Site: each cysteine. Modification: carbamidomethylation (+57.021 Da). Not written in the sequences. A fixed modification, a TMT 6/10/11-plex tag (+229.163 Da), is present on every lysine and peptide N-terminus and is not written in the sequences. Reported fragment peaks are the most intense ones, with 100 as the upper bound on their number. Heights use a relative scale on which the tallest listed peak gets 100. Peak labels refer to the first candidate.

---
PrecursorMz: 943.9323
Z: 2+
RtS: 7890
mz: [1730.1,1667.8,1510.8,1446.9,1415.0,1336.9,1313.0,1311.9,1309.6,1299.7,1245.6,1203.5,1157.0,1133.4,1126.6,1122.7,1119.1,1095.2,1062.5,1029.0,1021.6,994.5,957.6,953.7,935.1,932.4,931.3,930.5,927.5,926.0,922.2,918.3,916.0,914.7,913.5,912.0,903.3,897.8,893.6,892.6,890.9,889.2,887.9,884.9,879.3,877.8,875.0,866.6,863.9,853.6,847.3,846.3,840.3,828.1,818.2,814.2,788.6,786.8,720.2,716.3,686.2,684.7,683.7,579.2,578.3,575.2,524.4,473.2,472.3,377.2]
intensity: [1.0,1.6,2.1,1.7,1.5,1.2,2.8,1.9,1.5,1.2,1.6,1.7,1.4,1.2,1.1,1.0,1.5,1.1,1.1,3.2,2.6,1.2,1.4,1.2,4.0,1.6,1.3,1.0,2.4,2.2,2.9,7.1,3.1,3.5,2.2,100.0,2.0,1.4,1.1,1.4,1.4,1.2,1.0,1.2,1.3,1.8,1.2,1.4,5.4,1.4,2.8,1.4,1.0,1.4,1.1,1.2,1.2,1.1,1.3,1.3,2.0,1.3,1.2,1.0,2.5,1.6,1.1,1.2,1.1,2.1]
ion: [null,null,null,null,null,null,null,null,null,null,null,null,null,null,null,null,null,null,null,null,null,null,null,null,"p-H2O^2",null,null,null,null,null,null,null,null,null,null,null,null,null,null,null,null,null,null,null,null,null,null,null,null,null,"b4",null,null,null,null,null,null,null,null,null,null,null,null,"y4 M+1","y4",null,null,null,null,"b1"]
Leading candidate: FFCYM(ox)WEFQQR (0.90)
Modified residues: oxidation on M5
Backbone bonds with an ion: 3 of 10
Organism: Paratrimastix pyriformis
Precursor neutral mass: 1885.850 Da
Residues the ladder does not order: F2-Y4, M5-E7, F8-R11

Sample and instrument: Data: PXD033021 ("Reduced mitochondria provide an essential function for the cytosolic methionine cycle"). The material is from Paratrimastix pyriformis. The sample: material: cells; tmt channels: differential centrifugation subcellular fractions (LOPIT). Proteolysis was carried out with trypsin. Instrument used: Orbitrap Fusion. Fragmentation used: CID. Expect fragment mass errors of up to 0.5 m/z.